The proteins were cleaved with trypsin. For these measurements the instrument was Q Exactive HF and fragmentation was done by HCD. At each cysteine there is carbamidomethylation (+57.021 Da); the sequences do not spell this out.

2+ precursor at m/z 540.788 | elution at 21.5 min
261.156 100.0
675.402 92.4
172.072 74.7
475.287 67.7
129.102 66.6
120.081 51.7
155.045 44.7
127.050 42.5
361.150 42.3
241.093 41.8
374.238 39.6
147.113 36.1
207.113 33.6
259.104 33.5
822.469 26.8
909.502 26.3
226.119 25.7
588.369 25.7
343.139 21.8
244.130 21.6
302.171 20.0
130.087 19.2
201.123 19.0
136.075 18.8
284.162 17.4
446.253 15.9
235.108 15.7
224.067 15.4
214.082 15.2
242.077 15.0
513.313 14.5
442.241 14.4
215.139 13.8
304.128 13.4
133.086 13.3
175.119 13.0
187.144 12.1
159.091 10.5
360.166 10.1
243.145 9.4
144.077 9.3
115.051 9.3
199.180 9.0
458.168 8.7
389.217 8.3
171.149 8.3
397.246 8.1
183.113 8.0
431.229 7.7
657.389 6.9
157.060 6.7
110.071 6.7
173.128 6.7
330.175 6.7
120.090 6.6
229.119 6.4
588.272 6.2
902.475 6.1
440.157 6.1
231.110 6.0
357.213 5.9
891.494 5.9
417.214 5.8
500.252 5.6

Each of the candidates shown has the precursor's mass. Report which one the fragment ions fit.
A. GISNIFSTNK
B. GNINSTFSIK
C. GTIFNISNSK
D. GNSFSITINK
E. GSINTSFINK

D.

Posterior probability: 99%
What each peak is: 120.08: imm F; 129.10: y1-H2O+; 130.09: y1-NH3+; 144.08: a2+; 147.11: y1+; 155.05: b2-NH3+; 172.07: b2+; 173.13: int. SI-CO; 183.11: int. SI-H2O; 187.14: int. IT-CO; 201.12: int. SI; 207.11: int. SF-CO; 215.14: int. IT; 231.11: a3+; 235.11: int. SF; 241.09: b3-H2O+; 242.08: b3-NH3+; 243.15: y2-H2O+; 244.13: y2-NH3+; 259.10: b3+; 261.16: y2+; 284.16: int. SIT-H2O; 302.17: int. SIT; 357.21: y3-NH3+; 374.24: y3+; 446.25: y8-H2O++; 475.29: y4+; 588.27: b6-H2O+; 588.37: y5+; 657.39: y6-H2O+; 675.40: y6+; 822.47: y7+; 891.49: y8-H2O+; 909.50: y8+